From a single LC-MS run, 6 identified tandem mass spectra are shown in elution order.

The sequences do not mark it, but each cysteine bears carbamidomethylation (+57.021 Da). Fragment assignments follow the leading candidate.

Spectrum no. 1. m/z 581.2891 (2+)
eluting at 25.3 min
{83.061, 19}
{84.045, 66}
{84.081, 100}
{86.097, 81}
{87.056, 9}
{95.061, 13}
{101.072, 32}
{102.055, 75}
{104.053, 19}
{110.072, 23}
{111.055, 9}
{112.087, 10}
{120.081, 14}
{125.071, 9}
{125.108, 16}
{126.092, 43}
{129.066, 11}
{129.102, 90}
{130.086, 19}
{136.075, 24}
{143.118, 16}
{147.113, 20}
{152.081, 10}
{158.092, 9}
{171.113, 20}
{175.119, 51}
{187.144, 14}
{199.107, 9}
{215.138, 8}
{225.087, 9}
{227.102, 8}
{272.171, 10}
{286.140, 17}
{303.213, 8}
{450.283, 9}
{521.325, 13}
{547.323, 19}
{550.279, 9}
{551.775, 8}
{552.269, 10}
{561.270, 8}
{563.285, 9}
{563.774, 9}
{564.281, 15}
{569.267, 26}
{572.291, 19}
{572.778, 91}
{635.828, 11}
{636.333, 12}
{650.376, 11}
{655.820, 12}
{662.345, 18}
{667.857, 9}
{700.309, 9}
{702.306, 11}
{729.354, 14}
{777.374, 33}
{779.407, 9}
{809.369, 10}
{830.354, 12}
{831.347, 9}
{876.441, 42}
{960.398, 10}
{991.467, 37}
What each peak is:
84.081: immonium K-NH3
572.778: precursor-NH3++
86.097: immonium L/I
175.119: y1
876.441: y8
991.467: y9
777.374: y7
171.113: b1
572.291: precursor-H2O++
547.323: y5
662.345: y6
286.140: b2
143.118: a1
112.087: immonium R-NH3
158.092: y1-NH3
Top candidate: [Acetyl]-KDVDDATLSR
Match probability: 0.90
Elemental formula: C47H80N14O20
Backbone bonds with an ion: 6 of 9
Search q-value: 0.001
Observed mass: 1160.564 Da
Residues whose order the peaks leave open: A6-S9

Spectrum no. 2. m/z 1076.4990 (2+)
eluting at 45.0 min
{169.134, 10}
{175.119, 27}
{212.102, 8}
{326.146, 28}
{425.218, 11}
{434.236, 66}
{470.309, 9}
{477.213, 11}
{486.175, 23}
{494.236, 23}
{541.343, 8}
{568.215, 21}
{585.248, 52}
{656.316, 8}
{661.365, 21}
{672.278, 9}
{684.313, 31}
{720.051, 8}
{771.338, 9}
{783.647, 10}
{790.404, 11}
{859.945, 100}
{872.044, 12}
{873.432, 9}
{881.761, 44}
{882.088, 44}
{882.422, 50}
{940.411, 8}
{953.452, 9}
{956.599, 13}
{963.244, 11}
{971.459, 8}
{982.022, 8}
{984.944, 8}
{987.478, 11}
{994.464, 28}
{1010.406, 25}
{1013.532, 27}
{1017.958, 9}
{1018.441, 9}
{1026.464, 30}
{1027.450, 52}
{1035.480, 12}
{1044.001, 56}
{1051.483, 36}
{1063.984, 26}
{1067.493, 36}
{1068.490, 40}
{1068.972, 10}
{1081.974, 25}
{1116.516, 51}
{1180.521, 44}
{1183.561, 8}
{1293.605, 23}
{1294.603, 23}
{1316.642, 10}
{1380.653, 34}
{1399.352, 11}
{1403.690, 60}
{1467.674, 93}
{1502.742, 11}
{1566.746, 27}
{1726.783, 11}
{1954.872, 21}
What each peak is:
1467.674: y13
434.236: y4
1044.001: precursor-CH4SO++
585.248: b5
1180.521: y10
1051.483: y9
1067.493: precursor-NH3++
1380.653: y12
684.313: b6
1026.464: y18++
326.146: internal-PNN
994.464: y18-CH4SO++
1566.746: y14
175.119: y1
1293.605: y11
1294.603: y11 13C
486.175: internal-PNNC
1954.872: y17
661.365: y6
568.215: b5-NH3
987.478: y9-CH4SO
425.218: b4
1502.742: y14-CH4SO
1726.783: y15
790.404: y7
1316.642: y12-CH4SO
169.134: a2
1017.958: y18-NH3++
771.338: b7
953.452: b9-H2O
672.278: internal-PNNCVS
212.102: internal-PN
971.459: b9
656.316: a6
Top candidate: VPNNCVSSIENM[Oxidation]ENISTAR via the M+1 peak
Match probability: 0.99
Elemental formula: C85H143N27O34S2
Backbone bonds with an ion: 13 of 18
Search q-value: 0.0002
Observed mass: 2150.983 Da (M+1 peak)
Residues whose order the peaks leave open: N11-M12, N14-I15, S16-A18

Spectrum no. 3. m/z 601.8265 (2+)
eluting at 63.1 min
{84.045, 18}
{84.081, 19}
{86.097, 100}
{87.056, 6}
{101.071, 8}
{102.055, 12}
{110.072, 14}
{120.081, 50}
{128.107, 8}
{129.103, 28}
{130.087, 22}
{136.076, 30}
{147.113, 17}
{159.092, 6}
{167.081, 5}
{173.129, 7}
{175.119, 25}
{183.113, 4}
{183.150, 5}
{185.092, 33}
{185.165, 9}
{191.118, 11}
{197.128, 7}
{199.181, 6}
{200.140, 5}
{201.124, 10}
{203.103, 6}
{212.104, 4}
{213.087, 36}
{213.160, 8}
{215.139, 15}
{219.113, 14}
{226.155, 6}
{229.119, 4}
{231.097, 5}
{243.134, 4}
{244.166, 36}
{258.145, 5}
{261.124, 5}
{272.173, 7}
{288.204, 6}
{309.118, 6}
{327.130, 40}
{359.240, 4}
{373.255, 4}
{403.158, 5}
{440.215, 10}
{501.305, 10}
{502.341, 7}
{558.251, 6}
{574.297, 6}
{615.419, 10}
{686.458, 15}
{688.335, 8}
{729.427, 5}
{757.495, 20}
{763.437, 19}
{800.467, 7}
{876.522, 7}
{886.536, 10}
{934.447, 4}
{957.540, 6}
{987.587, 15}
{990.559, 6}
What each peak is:
86.097: immonium L/I
327.130: b3
213.087: b2
244.166: y2
185.092: a2
136.076: immonium Y
129.103: y1-H2O
130.087: y1-NH3
84.081: immonium K-NH3
763.437: y7
147.113: y1
501.305: y5
440.215: b4
876.522: y8
309.118: b3-H2O
226.155: y2-H2O
87.056: immonium N
990.559: y9
258.145: internal-SGL
Top candidate: [Delta:H(2)C(2)]-DANLYVSGLPK
Match probability: 0.85
Backbone bonds with an ion: 6 of 10
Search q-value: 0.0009
Observed mass: 1201.638 Da
Residues whose order the peaks leave open: D1-A2, Y5-V6, S7-L9

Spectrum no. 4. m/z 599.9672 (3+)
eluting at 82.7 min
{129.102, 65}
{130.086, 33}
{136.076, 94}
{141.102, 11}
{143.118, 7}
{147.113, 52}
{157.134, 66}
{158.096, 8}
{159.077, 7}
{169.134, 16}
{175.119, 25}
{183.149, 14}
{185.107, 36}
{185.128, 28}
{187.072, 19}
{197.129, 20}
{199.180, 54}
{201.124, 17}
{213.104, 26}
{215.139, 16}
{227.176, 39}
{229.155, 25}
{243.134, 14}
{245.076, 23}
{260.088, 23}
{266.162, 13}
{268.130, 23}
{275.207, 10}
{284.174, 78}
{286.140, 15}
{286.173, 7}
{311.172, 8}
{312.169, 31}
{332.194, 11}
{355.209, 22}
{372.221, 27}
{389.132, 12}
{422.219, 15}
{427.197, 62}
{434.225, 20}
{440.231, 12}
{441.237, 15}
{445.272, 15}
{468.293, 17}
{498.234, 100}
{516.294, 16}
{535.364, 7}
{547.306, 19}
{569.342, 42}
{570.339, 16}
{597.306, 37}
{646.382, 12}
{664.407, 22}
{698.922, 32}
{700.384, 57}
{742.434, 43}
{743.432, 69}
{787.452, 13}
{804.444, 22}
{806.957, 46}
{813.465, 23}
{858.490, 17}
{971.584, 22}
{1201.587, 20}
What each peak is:
498.234: b4
284.174: y2
129.102: y1-H2O
427.197: b3
700.384: y6
147.113: y1
569.342: y5
597.306: b5
130.086: y1-NH3
312.169: b2
813.465: y7
260.088: internal-SGD
355.209: y3
1201.587: y11
468.293: y4
286.140: internal-DAV
266.162: y2-H2O
389.132: internal-SGDE
Top candidate: [Delta:H(2)C(2)]-VWDAVSGDELMTLAHK
Match probability: 0.90
Backbone bonds with an ion: 11 of 15
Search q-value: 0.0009
Observed mass: 1796.880 Da
Residues whose order the peaks leave open: V1-W2, S6-E9

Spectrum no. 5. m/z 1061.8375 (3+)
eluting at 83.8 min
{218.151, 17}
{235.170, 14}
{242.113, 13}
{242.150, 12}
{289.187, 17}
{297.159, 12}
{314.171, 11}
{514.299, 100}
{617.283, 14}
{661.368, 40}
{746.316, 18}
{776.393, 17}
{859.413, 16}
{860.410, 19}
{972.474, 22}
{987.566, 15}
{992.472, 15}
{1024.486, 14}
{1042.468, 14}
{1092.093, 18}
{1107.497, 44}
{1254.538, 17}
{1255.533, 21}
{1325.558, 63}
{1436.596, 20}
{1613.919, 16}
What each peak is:
514.299: y5
1325.558: y12
1107.497: y10
661.368: y6
1255.533: y11 13C
1436.596: y13-NH3
860.410: b8 13C
746.316: b7
218.151: y2
289.187: y3
1254.538: y11
776.393: y7
859.413: b8
992.472: y9
617.283: b6
242.150: internal-LQ
297.159: internal-PQA
314.171: b3
Top candidate: ALESSEELLETANQTLQAM[Oxidation]DSEDFPQAAK via the M+1 peak
Match probability: 0.95
Elemental formula: C133H212N34O54S
Backbone bonds with an ion: 13 of 28
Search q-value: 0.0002
Protein's organism: Homo sapiens
Observed mass: 3182.491 Da (M+1 peak)
Residues whose order the peaks leave open: A1-E3, S4-E6, L9-Q17, S21-E22, P25-Q26, A28-K29

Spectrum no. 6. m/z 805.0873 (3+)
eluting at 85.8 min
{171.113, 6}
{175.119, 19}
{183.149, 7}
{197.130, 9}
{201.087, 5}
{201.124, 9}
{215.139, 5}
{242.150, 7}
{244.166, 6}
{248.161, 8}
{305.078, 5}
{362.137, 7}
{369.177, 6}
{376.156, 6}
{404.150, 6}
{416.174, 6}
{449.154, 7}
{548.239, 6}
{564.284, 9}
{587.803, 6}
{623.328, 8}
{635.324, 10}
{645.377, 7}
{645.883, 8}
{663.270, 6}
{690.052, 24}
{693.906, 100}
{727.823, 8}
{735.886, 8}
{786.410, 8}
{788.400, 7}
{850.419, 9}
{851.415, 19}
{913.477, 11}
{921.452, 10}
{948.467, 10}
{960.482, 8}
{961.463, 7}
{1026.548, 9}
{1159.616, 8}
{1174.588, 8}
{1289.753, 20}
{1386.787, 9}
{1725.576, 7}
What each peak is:
693.906: y13++
1289.753: y12
1386.787: y13
645.883: y12++ 13C
248.161: y2
645.377: y12++
362.137: b3
663.270: b6
548.239: b5
Top candidate: VM[Oxidation]DVSDYVTPPQGTSVFVIITK via the M+1 peak
Match probability: 0.90
Elemental formula: C109H174N24O35S
Backbone bonds with an ion: 6 of 21
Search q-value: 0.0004
Observed mass: 2412.240 Da (M+1 peak)
Residues whose order the peaks leave open: V1-D3, V4-S5, Y7-T9, P11-I20, T21-K22

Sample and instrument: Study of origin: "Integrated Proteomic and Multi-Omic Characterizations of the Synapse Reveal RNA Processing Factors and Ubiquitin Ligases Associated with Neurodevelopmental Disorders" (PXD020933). The study's record names Homo sapiens and Mus musculus. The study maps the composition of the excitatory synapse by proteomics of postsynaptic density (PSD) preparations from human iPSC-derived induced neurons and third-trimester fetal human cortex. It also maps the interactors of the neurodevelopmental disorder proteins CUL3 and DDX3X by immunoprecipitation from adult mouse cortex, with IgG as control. Peptides were produced with trypsin as the protease. The fragmentation method was HCD, and the measurements were made on Q Exactive.